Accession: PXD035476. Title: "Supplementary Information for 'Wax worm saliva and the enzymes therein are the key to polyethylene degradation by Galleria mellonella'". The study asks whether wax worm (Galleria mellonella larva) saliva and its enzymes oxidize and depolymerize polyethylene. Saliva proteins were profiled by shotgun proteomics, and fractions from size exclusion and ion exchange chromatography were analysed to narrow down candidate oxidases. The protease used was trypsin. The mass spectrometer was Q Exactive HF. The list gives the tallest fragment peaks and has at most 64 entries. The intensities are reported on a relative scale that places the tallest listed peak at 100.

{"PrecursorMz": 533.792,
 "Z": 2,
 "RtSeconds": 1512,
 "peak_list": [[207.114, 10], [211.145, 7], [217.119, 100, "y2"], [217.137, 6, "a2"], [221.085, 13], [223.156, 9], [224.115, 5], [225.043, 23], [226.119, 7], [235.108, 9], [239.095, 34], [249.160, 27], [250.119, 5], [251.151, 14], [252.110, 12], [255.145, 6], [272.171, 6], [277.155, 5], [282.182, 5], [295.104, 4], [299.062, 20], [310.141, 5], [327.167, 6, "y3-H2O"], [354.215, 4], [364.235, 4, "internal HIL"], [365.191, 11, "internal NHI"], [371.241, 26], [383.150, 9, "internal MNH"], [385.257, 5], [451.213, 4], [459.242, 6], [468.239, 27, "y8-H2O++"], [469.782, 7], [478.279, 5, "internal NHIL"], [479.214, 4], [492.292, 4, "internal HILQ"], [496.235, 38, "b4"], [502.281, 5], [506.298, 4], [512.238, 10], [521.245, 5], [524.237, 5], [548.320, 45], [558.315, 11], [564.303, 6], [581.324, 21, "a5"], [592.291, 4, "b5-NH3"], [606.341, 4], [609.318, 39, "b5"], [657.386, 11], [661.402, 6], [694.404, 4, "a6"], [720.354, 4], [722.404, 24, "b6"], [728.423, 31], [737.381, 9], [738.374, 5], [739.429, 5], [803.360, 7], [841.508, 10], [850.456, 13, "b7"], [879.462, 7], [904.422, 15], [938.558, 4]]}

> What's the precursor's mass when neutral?
1065.569 Da. Working: subtract the proton mass 1.00728 from the m/z, then multiply by 2.

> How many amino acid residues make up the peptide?
Peptide length = 9 residues.

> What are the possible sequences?
LMNHILQPT
Reliability: strong, 95%